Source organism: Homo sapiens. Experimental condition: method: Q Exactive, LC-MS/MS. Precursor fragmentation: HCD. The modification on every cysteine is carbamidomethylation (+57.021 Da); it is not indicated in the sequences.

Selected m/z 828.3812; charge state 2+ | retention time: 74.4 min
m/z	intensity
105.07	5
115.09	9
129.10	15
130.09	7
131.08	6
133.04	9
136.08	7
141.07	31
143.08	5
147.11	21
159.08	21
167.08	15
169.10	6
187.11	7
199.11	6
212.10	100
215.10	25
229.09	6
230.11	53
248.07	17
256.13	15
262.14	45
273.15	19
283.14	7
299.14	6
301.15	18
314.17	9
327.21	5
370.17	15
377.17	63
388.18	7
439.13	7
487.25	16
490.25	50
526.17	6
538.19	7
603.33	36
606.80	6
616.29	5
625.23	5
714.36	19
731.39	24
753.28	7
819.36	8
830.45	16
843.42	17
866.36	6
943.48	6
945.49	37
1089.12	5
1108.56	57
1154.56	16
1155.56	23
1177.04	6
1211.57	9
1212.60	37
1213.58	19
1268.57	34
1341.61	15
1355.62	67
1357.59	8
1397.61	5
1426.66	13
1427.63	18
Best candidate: GTAASCYDVQIIDDK (very strong, 99%)
PTMs: only the fixed ones; Monoisotopic mass: 1654.7509 Da; Precursor error: -1.8 ppm; Intensity explained: 74%; Taxon: Homo sapiens; Residues the ladder does not order: G1-T2
Fragment assignments: 147.11 y1, 262.14 y2, 377.17 y3, 490.25 y4, 603.33 y5, 731.39 y6, 830.45 y7, 945.49 y8, 1108.56 y9, 1268.57 y10, 1355.62 y11, 1426.66 y12, 159.08 b2, 230.11 b3, 301.15 b4, 388.18 b5, 129.10 y1-H2O, 130.09 y1-NH3, 714.36 y6-NH3, 141.07 b2-H2O, 212.10 b3-H2O, 283.14 b4-H2O, 370.17 b5-H2O, 131.08 a2, 273.15 a4, 819.36 parent-H2O++, 115.09 AA-CO internal, 143.08 AA internal, 187.11 DV-CO internal, 215.10 DV internal, 248.07 SC internal, 439.13 CYD internal, 538.19 CYDV internal, 133.04 immonium C(cam), 136.08 immonium Y